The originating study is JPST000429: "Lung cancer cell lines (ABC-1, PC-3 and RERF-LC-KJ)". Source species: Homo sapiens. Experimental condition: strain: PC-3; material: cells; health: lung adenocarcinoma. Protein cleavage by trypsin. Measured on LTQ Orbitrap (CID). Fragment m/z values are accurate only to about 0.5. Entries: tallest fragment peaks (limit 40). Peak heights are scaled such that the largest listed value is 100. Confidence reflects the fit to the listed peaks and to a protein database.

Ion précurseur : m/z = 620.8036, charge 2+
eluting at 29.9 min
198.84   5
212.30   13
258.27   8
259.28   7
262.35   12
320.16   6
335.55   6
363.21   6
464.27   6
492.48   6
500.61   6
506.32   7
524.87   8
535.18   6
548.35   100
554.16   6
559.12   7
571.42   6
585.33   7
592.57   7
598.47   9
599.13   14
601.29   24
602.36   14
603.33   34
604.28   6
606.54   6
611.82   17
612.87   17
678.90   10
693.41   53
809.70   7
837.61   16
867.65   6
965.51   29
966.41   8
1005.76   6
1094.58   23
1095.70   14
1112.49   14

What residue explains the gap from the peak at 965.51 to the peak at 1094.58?
The gap is 129.07, which matches glutamate (E), residue mass 129.04.

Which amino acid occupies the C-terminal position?
Lysine, i.e. K.

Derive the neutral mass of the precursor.
(m/z − 1.00728) × 2 = 1239.593 Da.

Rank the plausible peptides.
1. RYLDSAMQEK (high)

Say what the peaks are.
y6 693.41, b2 +RY 320.16, b4 +LD 548.35, b7 +SAM 837.61, b8 +Q 965.51, b9 +E 1094.58, y2-H2O 258.27, prec-H2O^2 611.82, b8+i 966.41, b9+i 1095.70

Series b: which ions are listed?
b2, b4, b7, b8 and b9.